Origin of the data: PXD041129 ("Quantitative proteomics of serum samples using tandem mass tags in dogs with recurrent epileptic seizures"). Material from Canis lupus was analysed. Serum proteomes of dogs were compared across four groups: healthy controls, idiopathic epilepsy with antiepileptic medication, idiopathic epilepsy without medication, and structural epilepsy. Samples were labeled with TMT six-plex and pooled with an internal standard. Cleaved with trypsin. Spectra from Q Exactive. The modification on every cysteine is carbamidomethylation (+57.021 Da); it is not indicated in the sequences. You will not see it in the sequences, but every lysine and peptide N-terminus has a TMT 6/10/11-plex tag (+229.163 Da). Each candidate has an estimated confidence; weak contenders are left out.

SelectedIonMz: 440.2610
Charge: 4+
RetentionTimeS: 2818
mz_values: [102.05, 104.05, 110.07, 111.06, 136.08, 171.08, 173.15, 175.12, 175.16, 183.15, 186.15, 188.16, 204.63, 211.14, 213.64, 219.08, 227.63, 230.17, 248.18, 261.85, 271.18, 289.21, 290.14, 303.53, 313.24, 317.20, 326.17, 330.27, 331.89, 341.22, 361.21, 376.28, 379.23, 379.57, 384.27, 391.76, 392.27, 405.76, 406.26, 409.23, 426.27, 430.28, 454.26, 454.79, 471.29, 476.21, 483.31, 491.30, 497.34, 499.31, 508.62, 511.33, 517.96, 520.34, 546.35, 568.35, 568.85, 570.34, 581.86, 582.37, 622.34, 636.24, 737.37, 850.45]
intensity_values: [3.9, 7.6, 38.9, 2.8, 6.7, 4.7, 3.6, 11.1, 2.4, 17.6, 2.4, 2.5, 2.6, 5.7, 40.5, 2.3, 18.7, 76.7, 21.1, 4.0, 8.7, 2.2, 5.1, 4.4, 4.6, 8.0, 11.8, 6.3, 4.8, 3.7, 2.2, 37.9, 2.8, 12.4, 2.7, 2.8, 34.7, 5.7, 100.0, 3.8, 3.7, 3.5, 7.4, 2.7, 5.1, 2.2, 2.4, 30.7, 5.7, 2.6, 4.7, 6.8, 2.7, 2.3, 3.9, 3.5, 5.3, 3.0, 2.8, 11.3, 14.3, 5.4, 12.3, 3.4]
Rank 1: SHKPLN[Deamidated]MDK (secure)
PTMs: deamidation on N6
Monoisotopic mass: 1757.0114 Da
Precursor error: +2.0 ppm
Intensity explained: 64%
Bond coverage: 8 of 8
Neutral mass: 1757.015 Da
Residues the ladder does not order: none
What each peak is: 104.05 -> Imm-M; 110.07 -> Imm-H; 183.15 -> int(PL-CO); 211.14 -> int(PL); 227.63 -> b2++; 230.17 -> whole tag; 271.18 -> b3+++; 289.21 -> a1; 303.53 -> b4+++; 317.20 -> b1; 326.17 -> int(PLN[Deamidated]); 341.22 -> b5+++; 361.21 -> y8++++; 376.28 -> y1; 379.57 -> b6+++; 406.26 -> b3++; 426.27 -> a2; 454.26 -> b2; 454.79 -> b4++; 491.30 -> y2; 511.33 -> b5++; 568.85 -> b6++; 622.34 -> y3; 737.37 -> y4; 850.45 -> y5